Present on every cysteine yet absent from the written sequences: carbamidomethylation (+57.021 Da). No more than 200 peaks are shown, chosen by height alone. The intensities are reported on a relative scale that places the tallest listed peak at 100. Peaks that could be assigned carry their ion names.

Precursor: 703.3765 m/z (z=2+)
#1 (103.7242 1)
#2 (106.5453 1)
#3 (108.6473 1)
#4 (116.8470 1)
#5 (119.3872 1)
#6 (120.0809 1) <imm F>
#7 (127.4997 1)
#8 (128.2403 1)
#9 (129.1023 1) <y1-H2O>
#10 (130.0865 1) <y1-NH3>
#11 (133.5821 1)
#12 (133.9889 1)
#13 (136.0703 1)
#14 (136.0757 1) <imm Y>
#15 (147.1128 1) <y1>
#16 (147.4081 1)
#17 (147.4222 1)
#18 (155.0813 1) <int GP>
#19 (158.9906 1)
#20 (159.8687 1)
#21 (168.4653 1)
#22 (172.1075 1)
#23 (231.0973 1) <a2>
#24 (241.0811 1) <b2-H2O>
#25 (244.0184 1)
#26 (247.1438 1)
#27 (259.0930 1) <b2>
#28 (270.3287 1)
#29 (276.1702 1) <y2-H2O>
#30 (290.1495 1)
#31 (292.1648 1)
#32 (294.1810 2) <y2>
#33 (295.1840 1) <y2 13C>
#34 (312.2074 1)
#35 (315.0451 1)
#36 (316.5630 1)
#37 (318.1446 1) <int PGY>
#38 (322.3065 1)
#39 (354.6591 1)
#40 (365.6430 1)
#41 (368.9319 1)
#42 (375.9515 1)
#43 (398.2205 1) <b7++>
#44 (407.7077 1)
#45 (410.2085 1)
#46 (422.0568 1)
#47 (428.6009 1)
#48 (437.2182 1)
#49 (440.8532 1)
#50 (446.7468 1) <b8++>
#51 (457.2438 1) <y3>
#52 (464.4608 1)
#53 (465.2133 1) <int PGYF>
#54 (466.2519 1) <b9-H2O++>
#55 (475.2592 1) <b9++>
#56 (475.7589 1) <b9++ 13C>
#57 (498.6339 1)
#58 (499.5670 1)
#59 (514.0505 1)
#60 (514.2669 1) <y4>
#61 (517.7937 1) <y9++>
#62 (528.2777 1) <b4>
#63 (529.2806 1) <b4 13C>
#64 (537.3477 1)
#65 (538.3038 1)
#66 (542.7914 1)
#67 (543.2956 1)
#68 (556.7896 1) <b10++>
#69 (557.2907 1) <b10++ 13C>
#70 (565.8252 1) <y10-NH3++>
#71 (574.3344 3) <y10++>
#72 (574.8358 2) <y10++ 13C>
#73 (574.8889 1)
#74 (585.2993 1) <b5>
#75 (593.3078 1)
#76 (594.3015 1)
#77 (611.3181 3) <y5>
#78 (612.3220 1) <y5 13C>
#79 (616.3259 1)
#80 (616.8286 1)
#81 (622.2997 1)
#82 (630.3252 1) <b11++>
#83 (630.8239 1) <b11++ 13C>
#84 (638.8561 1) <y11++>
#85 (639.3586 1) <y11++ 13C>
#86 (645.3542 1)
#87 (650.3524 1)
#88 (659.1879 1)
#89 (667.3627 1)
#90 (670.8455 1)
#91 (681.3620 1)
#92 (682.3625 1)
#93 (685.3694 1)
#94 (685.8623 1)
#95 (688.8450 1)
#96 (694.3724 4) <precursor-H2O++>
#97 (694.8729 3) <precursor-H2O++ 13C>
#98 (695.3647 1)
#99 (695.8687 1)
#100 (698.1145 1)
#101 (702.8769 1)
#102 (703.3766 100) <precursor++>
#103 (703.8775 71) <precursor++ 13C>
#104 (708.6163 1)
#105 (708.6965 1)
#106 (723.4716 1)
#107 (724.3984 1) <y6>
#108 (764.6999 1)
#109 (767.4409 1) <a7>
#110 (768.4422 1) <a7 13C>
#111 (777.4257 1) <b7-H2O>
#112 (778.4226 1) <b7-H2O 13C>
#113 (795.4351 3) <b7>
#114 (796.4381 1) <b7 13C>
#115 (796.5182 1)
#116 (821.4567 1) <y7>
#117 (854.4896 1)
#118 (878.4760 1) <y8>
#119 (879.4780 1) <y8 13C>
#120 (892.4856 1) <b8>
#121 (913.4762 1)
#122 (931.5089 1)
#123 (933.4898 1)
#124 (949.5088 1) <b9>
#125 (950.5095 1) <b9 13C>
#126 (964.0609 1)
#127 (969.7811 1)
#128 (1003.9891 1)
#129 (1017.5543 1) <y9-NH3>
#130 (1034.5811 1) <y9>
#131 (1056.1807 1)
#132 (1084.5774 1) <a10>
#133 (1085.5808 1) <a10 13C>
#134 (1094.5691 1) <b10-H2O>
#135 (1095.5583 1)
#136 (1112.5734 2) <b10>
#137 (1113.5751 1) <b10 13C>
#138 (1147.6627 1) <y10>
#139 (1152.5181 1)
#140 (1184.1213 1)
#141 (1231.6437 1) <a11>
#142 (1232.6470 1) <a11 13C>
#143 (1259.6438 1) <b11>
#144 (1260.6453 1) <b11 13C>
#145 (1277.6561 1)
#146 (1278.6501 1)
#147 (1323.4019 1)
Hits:
1) EEIRGPLPGYFK | high
Formula: C66H100N16O18 | Precursor mass error: -1.2 ppm | Bonds covered: 11 of 11

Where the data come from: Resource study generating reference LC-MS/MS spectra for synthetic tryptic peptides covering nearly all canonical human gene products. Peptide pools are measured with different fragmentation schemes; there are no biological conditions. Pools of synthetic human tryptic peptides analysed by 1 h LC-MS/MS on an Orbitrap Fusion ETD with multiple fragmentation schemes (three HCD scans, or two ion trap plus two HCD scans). The sample: run type: standard. Fragmentation: HCD. The peptides are synthetic standards.